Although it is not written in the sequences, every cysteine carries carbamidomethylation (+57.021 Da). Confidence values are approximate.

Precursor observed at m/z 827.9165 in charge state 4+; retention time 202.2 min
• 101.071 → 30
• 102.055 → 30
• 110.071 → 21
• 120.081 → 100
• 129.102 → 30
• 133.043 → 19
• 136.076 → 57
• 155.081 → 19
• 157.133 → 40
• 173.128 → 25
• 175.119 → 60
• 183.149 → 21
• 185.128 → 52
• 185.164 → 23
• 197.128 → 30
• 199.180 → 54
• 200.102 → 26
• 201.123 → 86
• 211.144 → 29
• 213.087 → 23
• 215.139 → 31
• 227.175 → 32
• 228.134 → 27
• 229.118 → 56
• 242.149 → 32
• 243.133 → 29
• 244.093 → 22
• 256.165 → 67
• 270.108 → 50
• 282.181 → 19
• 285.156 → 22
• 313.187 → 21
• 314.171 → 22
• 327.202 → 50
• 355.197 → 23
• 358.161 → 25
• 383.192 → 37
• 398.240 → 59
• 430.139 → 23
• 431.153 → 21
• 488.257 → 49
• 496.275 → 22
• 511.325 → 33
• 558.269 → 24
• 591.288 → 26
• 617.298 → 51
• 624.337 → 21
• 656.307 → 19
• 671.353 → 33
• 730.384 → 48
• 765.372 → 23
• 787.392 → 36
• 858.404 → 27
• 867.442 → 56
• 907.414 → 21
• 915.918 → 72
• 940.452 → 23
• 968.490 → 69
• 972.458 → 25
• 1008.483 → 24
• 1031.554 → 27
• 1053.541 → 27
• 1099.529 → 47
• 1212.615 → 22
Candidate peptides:
1) AALAALCPGDLIQAIN[Deamidated]GESTELMTHLEAQNR: 98%
Molecular formula: C139H230N40O49S2
Theoretical neutral mass: 3307.6177 Da
Backbone bonds with an ion: 19 of 30
Species: Homo sapiens
Measured neutral mass: 3307.637 Da
Residues whose order the peaks leave open: A1-L3, P8-D10, I12-A14, G17-E18, S19-E21, A28-N30
Peak annotations:
• 101.071 → 30 immonium Q
• 102.055 → 30 immonium E
• 110.071 → 21 immonium H
• 120.081 → 100 ?
• 129.102 → 30 ?
• 133.043 → 19 immonium C(cam)
• 136.076 → 57 ?
• 155.081 → 19 ?
• 157.133 → 40 ?
• 173.128 → 25 ?
• 175.119 → 60 y1
• 183.149 → 21 ?
• 185.128 → 52 ?
• 185.164 → 23 ?
• 197.128 → 30 ?
• 199.180 → 54 ?
• 200.102 → 26 ?
• 201.123 → 86 ?
• 211.144 → 29 ?
• 213.087 → 23 ?
• 215.139 → 31 ?
• 227.175 → 32 ?
• 228.134 → 27 ?
• 229.118 → 56 ?
• 242.149 → 32 ?
• 243.133 → 29 ?
• 244.093 → 22 ?
• 256.165 → 67 b3
• 270.108 → 50 int PGD
• 282.181 → 19 ?
• 285.156 → 22 ?
• 313.187 → 21 int IQA
• 314.171 → 22 int LEA
• 327.202 → 50 b4
• 355.197 → 23 ?
• 358.161 → 25 ?
• 383.192 → 37 int PGDL
• 398.240 → 59 b5
• 430.139 → 23 int CPGD
• 431.153 → 21 ?
• 488.257 → 49 y4
• 496.275 → 22 int PGDLI
• 511.325 → 33 b6
• 558.269 → 24 ?
• 591.288 → 26 ?
• 617.298 → 51 y5
• 624.337 → 21 int PGDLIQ
• 656.307 → 19 ?
• 671.353 → 33 b7
• 730.384 → 48 y6
• 765.372 → 23 y13 2+
• 787.392 → 36 ?
• 858.404 → 27 y15 2+
• 867.442 → 56 y7
• 907.414 → 21 ?
• 915.918 → 72 y16 2+
• 940.452 → 23 b10
• 968.490 → 69 y8
• 972.458 → 25 y17 2+
• 1008.483 → 24 ?
• 1031.554 → 27 ?
• 1053.541 → 27 b11
• 1099.529 → 47 y9
• 1212.615 → 22 y10

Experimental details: Organism of origin: Homo sapiens. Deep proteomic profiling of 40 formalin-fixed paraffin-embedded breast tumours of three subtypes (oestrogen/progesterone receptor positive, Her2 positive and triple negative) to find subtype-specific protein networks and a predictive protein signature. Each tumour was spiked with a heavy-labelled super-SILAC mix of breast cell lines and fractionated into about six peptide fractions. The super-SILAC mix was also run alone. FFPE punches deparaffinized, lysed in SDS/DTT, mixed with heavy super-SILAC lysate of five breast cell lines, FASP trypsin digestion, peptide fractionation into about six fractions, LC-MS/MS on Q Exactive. Conditions of this sample: material: breast tumour tissue (FFPE) spiked with super-SILAC mix. enzyme=trypsin. The spectra were recorded with HCD fragmentation.